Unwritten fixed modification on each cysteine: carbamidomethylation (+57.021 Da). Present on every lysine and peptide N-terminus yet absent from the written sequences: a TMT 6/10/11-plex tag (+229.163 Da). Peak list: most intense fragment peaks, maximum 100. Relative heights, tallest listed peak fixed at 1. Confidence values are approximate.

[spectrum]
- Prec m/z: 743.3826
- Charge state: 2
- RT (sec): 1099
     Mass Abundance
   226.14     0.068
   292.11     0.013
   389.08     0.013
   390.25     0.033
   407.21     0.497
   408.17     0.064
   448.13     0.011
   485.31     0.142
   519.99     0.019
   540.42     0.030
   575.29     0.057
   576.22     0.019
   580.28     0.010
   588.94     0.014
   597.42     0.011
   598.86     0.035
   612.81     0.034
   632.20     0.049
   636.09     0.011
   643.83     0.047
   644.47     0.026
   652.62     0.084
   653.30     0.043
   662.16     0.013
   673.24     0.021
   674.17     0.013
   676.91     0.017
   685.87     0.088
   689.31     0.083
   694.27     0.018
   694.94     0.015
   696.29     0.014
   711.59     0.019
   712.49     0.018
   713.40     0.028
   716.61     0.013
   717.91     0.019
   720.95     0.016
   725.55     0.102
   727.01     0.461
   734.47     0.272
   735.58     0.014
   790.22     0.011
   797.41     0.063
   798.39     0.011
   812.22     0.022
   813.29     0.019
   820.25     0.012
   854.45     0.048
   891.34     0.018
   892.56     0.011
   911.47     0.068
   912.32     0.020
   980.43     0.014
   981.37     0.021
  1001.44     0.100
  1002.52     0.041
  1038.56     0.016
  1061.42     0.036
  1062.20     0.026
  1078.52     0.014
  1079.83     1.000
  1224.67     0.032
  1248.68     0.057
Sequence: PGTPGGTGGPAPQY [high, 90%]
PTMs: only the fixed ones | Formula: C63[13C]4H101N16[15N]O21 | Monoisotopic mass: 1484.7462 Da | Mass error: +3.0 ppm | Explained intensity: 38% | Bonds covered: 5 of 13 | Protein: Ephrin type-B receptor 4 (EPHB4, P54760) | Position in protein: 974-987 | Protein's organism: Homo sapiens | Precursor neutral mass: 1484.751 Da
Interpreted peaks:
407.21	y3
734.47	precursor-H2O++
485.31	b3
1001.44	y11
689.31	y7
911.47	b9
408.17	y3 iso1
797.41	b7
575.29	y5
632.20	y6
854.45	b8
1002.52	y11 iso1
1061.42	b11-H2O
390.25	y3-NH3
912.32	b9 iso1
576.22	y5 iso1
798.39	b7 iso1

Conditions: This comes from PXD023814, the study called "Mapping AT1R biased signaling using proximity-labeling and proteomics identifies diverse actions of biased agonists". The sample derives from Homo sapiens. Sample details: material: cells (streptavidin-enriched proximity-labeled proteins); genotype: doxycycline-inducible AT1R-APEX overexpression; extract: biotin-streptavidin enrichment; method: TMT multiplexed labeling, Orbitrap. Cleaved with trypsin. These are CID spectra. Fragments were measured at unit resolution, so match them within 0.5 m/z.